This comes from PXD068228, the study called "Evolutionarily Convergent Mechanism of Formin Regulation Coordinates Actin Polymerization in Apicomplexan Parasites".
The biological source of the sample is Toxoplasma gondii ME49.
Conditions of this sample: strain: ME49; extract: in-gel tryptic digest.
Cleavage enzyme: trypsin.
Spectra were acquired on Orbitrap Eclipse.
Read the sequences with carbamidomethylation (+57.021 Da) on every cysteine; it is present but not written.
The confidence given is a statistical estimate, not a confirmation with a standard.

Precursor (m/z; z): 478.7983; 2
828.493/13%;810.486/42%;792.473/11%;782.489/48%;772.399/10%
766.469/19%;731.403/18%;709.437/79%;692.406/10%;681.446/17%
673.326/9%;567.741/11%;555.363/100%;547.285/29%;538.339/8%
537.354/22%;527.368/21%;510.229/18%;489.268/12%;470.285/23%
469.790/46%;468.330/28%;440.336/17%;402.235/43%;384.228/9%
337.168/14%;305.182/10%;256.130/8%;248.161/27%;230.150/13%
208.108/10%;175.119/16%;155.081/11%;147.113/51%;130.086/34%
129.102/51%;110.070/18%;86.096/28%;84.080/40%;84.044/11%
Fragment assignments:
- 84.080: immonium K-NH3
- 86.096: immonium L/I
- 129.102: y1-H2O+
- 130.086: y1-NH3+
- 147.113: y1+
- 155.081: int(PG)
- 230.150: y2-H2O+
- 248.161: y2+
- 256.130: int(PGT)
- 305.182: y3+
- 384.228: y4-H2O+
- 402.235: y4+
- 440.336: a4+
- 468.330: b4+
- 469.790: p-H2O++
- 470.285: p-NH3++
- 489.268: y5+
- 527.368: a5+
- 537.354: b5-H2O+
- 538.339: b5-NH3+
- 555.363: b5+
- 681.446: a7+
- 692.406: b7-NH3+
- 709.437: b7+
- 782.489: a8+
- 792.473: b8-H2O+
- 810.486: b8+
Likeliest peptide: RIVVSPGTK
Estimated probability: 0.99
Elemental formula: C42H77N13O12; Calculated mass: 955.5815 Da; Mass error: +0.6 ppm; Matched intensity: 81%; Backbone bonds with an ion: 5 of 8; Taxon: Toxoplasma gondii